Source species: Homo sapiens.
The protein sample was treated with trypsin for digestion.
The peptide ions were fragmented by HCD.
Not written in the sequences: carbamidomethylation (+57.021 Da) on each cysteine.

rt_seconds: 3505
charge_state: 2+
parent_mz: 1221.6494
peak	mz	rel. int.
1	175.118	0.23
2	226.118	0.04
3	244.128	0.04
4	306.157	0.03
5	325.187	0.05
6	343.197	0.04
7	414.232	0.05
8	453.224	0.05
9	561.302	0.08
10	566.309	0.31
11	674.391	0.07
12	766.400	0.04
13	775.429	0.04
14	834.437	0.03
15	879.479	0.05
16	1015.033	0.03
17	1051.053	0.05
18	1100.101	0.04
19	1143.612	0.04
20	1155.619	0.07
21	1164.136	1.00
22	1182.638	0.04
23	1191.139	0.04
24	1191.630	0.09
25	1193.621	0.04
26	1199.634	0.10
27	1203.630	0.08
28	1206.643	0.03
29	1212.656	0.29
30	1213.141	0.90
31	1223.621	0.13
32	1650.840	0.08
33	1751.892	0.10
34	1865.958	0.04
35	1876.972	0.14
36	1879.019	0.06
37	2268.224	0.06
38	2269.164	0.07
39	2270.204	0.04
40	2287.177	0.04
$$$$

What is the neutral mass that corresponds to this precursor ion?
The neutral mass is 2441.284 Da, from (m/z − 1.00728) × 2.

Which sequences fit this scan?
DKVAFITGGGSGIGFRIAEIFMR - 0.99

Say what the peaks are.
y1 175.118
b2-H2O 226.118
b2 244.128
y2 306.157
b3-H2O 325.187
b3 343.197
b4 414.232
y3 453.224
b5 561.302
y4 566.309
b6 674.391
y6 766.400
b7 775.429
y16^2 834.437
y7 879.479
y19^2 1015.033
y21^2 1100.101
y22-NH3^2 1155.619
y22^2 1164.136
y9 1182.638
b13 1203.630
precursor-H2O^2 1212.656
precursor-NH3^2 1213.141
y16-NH3 1650.840
y17-NH3 1751.892
b19 1876.972

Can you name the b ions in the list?
b2, b3, b4, b5, b6, b7, b13 and b19.

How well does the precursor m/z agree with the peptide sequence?
We calculate m/z 1221.6517, so the error is -1.9 ppm.